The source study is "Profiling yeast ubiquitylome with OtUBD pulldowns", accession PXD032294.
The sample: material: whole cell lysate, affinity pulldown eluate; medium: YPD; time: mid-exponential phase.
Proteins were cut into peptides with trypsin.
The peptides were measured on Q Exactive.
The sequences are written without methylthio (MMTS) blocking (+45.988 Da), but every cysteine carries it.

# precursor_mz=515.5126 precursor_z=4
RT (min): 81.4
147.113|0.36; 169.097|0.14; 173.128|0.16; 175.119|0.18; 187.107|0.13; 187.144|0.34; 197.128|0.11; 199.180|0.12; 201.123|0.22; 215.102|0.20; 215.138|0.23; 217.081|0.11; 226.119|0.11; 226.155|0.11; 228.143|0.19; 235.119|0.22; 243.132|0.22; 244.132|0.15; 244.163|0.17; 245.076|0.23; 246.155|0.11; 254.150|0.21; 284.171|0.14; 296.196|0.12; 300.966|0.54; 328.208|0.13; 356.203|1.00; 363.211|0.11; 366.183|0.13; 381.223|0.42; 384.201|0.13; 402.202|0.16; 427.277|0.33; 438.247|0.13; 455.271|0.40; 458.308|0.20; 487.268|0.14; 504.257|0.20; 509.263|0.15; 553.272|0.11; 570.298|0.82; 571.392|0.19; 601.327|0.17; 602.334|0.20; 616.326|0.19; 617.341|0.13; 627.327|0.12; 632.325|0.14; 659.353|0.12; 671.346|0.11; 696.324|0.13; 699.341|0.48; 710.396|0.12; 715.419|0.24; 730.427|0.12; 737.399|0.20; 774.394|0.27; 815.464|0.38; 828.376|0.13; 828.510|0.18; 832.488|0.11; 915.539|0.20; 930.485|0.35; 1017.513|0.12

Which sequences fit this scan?
1. RAQVDEETLDKFM[Oxidation]VPHK, probability 99%

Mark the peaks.
y1 147.113
y2 284.171
y3 381.223
y5 627.327
y6 774.394
y8 1017.513
y8++ 509.263
y10++ 616.326
b2 228.143
b3 356.203
b4 455.271
b5 570.298
b6 699.341
b7 828.376
y3-H2O 363.211
y6-CH4SO 710.396
b4-NH3 438.247
b5-NH3 553.272
a3 328.208
a4 427.277
a6 671.346